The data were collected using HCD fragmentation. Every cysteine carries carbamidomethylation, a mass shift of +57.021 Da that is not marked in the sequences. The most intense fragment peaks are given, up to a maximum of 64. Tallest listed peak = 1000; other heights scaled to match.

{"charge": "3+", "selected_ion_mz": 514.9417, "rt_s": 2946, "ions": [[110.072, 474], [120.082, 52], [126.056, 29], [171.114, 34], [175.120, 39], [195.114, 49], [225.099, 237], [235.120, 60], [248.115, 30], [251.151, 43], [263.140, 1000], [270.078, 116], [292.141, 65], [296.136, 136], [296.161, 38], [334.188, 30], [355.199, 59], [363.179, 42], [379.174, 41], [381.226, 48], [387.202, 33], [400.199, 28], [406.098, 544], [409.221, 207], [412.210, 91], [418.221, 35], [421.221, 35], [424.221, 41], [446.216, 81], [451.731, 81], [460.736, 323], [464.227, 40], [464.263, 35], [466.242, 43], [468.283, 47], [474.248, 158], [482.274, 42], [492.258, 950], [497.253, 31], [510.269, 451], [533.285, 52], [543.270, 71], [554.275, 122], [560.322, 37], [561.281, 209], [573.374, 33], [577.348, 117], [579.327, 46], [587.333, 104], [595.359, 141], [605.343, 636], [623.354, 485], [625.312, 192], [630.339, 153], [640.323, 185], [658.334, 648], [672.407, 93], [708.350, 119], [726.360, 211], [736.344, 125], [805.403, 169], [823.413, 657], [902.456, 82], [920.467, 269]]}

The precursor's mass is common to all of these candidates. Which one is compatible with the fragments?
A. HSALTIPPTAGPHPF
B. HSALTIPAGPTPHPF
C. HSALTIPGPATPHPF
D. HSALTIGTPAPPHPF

A: HSALTIPPTAGPHPF.

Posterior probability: 0.99
Identified fragments: {"y2": 263.140, "b5-18": 492.258, "y8": 823.413, "b6-18": 605.343, "b6": 623.354, "imm H": 110.072, "b5": 510.269, "y9^2": 460.736, "y9": 920.467, "b2": 225.099, "y7": 726.360, "int(PTAGPH)": 561.281, "b4": 409.221, "y6": 625.312, "y8-18": 805.403, "a6": 595.359, "b3": 296.136, "y5": 554.275, "y7-18": 708.350, "y8^2": 412.210, "y9-18": 902.456, "y9-18^2": 451.731, "int(GPH)": 292.141, "int(PH)": 235.120, "imm F": 120.082, "int(PP)": 195.114, "a4": 381.226, "a5": 482.274, "int(AGPH)": 363.179, "int(PPTAG)": 424.221, "int(PPT)": 296.161, "y4": 497.253, "y3": 400.199}